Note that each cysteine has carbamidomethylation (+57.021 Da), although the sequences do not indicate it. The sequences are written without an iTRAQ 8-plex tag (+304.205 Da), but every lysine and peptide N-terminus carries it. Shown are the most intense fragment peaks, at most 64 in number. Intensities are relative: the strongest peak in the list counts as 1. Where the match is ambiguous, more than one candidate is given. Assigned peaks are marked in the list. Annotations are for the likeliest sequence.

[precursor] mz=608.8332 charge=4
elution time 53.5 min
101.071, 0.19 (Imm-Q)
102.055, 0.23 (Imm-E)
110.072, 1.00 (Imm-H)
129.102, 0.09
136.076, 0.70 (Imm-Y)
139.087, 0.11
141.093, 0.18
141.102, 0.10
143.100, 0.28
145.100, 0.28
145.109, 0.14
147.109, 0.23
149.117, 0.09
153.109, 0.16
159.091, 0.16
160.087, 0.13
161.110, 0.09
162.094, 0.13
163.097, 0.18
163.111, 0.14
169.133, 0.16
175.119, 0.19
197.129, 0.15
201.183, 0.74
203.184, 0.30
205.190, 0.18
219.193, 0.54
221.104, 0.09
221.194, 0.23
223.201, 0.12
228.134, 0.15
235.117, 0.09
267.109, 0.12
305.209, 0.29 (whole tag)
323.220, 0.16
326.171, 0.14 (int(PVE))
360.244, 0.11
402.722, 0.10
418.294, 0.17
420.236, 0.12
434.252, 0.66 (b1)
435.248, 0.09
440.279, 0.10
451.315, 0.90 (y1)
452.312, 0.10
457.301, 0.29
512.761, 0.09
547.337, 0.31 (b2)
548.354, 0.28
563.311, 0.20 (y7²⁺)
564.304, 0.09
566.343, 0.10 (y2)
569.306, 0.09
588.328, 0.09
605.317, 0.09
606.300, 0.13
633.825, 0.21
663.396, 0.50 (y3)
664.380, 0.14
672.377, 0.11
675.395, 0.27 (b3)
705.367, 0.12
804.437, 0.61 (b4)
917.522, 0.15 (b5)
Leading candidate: ELQELVQYPVEHPDK (confidence 99%)
Chemical formula: C96[13C]14H174N26[15N]2O33 | Precursor mass error: -7.0 ppm | Share of listed intensity explained: 43% | Cleavages seen: 9 of 14 | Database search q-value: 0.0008 | Source protein: Transitional endoplasmic reticulum ATPase (VCP, P55072) | Residues: 488-502 | Organism: Homo sapiens | Observed mass: 2431.304 Da

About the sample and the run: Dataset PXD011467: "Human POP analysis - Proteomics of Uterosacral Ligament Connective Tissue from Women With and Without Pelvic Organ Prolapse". The sample analysed here came from Homo sapiens. Digestion was done with trypsin. Spectrometer: Q Exactive.